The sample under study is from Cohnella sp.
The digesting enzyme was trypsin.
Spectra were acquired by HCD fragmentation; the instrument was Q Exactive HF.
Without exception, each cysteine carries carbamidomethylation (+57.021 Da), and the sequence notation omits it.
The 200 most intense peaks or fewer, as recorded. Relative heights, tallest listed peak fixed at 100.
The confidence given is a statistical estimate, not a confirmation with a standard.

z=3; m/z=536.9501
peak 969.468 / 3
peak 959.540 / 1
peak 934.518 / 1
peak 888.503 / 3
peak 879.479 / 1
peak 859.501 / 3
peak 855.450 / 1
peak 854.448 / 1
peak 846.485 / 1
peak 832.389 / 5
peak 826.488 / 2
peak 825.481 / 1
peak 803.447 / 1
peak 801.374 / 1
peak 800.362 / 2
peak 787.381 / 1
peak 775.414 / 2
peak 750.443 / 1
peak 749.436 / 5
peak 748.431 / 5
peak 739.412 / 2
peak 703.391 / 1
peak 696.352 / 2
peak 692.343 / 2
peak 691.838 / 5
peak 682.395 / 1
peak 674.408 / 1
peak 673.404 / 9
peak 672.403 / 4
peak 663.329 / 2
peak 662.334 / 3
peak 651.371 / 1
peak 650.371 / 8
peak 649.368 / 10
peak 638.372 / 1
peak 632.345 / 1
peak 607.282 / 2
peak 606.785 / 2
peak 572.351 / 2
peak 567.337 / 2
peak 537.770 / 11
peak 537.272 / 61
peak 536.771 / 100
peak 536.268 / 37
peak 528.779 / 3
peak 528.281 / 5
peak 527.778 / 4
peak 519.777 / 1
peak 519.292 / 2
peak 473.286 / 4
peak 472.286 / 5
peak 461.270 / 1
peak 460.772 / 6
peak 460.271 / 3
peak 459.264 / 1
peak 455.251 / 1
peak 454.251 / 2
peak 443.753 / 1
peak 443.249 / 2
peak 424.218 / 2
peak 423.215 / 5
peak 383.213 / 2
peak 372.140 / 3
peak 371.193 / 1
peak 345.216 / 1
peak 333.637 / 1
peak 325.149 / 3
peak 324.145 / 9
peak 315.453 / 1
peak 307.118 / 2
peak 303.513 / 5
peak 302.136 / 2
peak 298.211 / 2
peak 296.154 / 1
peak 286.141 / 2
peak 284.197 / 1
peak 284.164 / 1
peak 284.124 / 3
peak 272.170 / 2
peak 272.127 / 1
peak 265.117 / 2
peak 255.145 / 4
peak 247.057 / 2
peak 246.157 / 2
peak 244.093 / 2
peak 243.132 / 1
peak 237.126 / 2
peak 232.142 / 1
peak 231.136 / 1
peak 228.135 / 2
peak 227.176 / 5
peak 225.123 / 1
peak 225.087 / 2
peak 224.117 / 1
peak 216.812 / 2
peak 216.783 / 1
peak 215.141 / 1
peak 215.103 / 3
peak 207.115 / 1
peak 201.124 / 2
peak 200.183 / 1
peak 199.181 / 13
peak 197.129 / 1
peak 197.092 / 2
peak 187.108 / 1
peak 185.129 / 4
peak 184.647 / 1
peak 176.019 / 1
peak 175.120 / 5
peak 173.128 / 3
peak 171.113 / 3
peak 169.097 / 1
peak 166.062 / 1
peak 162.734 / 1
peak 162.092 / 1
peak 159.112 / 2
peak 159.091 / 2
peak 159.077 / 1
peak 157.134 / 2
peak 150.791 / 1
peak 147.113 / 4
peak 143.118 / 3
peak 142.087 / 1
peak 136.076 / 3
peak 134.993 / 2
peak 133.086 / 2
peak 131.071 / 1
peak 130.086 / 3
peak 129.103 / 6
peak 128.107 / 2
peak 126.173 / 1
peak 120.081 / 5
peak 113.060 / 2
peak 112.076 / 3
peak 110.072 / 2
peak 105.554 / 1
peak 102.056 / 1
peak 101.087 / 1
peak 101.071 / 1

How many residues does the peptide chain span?
Residue count: 15.

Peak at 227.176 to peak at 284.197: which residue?
It works out to 57.021, which fits glycine (G) (residue mass 57.021).

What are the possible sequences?
LIGLDQDDTALAHAR
Confidence: 0.99

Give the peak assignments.
101.071 [imm. Q]; 110.072 [imm. H]; 175.120 [y1]; 199.181 [a2]; 200.183 [a2 isotope]; 227.176 [b2]; 246.157 [y2]; 284.197 [b3]; 383.213 [y3]; 454.251 [y4]; 455.251 [y4 isotope]; 567.337 [y5]; 606.785 [y11++]; 607.282 [y11++ isotope]; 638.372 [y6]; 663.329 [y12++]; 691.838 [y13++]; 692.343 [y13++ isotope]; 739.412 [y7]; 854.448 [y8]; 855.450 [y8 isotope]; 969.468 [y9]

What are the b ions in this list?
b2 and b3.